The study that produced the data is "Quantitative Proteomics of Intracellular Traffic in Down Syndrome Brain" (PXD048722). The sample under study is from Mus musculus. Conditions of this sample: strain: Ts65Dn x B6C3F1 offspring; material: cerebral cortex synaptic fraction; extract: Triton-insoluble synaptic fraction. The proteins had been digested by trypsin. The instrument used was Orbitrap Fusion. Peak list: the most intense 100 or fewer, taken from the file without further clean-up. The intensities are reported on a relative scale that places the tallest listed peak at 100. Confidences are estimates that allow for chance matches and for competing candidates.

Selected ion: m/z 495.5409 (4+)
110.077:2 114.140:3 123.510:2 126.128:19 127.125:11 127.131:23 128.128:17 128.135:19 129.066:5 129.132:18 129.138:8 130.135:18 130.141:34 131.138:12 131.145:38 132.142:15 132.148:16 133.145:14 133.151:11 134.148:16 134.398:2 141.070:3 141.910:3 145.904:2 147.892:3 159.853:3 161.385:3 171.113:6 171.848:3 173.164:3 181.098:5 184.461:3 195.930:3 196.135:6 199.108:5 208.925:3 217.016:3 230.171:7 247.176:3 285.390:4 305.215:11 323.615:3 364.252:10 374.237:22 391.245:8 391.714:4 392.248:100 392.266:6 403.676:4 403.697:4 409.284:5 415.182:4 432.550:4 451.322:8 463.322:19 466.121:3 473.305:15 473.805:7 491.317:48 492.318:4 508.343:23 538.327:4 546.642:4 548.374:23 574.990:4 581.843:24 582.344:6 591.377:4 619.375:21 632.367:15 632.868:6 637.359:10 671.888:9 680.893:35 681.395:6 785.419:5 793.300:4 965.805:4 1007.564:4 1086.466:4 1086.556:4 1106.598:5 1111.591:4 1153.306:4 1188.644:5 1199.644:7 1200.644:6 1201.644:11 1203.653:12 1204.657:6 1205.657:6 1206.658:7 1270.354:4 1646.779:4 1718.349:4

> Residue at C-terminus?
It is lysine (K).

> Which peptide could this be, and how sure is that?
{"[TMTpro]-SVQPTSEERIPK[TMTpro]": "99%"}

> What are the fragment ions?
451.322 y1 +K[TMTpro]
548.374 y2 +P
409.284 y4²⁺ +RI
538.327 y6²⁺ +EE
581.843 y7²⁺ +S
632.367 y8²⁺ +T
680.893 y9²⁺ +P
392.248 b1 +[TMTpro]-S
491.317 b2 +V
619.375 b3 +Q
671.888 y9-H2O²⁺
473.305 b2-H2O
364.252 a1
463.322 a2
591.377 a3
171.113 internal PT-CO
181.098 internal PT-H2O
199.108 internal PT
415.182 internal PTSE
305.215 intact tag
126.128 reporter ion
127.125 reporter ion
127.131 reporter ion
128.128 reporter ion
128.135 reporter ion
129.132 reporter ion
129.138 reporter ion
130.135 reporter ion
130.141 reporter ion
131.138 reporter ion
131.145 reporter ion
132.142 reporter ion
132.148 reporter ion
133.145 reporter ion
133.151 reporter ion
134.148 reporter ion
492.318 b2 M+1
582.344 y7²⁺ M+1
632.868 y8²⁺ M+1
681.395 y9²⁺ M+1

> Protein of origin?
Septin-9 (Septin9, Q80UG5), residues 325 to 336.

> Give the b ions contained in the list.
b1, b2 and b3.